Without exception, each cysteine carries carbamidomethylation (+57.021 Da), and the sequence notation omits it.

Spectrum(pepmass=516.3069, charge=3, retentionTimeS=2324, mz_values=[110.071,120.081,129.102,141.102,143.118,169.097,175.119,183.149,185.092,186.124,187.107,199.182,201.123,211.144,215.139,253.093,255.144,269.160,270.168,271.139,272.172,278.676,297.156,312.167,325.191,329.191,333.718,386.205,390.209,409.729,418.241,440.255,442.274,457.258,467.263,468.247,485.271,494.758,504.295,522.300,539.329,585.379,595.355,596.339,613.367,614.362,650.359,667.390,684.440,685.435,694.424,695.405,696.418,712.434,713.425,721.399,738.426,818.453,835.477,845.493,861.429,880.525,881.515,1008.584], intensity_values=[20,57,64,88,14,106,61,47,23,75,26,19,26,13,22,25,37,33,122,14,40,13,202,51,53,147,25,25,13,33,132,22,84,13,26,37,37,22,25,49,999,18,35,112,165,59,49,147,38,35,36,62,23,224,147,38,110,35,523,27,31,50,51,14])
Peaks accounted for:
- y1 +R, 175.12
- y2 +P, 272.17
- y3 +G, 329.19
- y4 +L, 442.27
- y5 +P, 539.33
- y5^2, 270.17
- y6 +Q, 667.39
- y7 +A, 738.43
- y8 +P, 835.48
- y8^2, 418.24
- b5^2, 278.68
- b6 +G, 613.37
- b7 +V, 712.43
- b9 +PA, 880.53
- b10 +Q, 1008.58
- y2-17, 255.14
- y3-17, 312.17
- y5-17, 522.30
- y6-17, 650.36
- y7-17, 721.40
- y8-17, 818.45
- y8-17^2, 409.73
- b2-17, 211.14
- b6-18, 595.36
- b6-17, 596.34
- b7-18, 694.42
- b7-17, 695.41
- a7, 684.44
- internal-PA-28, 141.10
- internal-PA, 169.10
- internal-VT, 201.12
- internal-TL, 215.14
- internal-NGV, 271.14
- internal-PAQ, 297.16
- internal-TLNG, 386.21
Putative peptide: KVTLNGVPAQPLGPR
Match confidence: firm, 99%
Alternative assignments: -
Formula: C69H119N21O19; Precursor mass error: -0.2 ppm; Explained intensity: 79%; Bond coverage: 10 of 14; Protein: Intercellular adhesion molecule 1 (ICAM1, P05362); Protein's organism: Homo sapiens; Measured neutral mass: 1545.899 Da; Residues the ladder does not order: K1-N5

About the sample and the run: Taxon: Homo sapiens. Peptides were fragmented with HCD.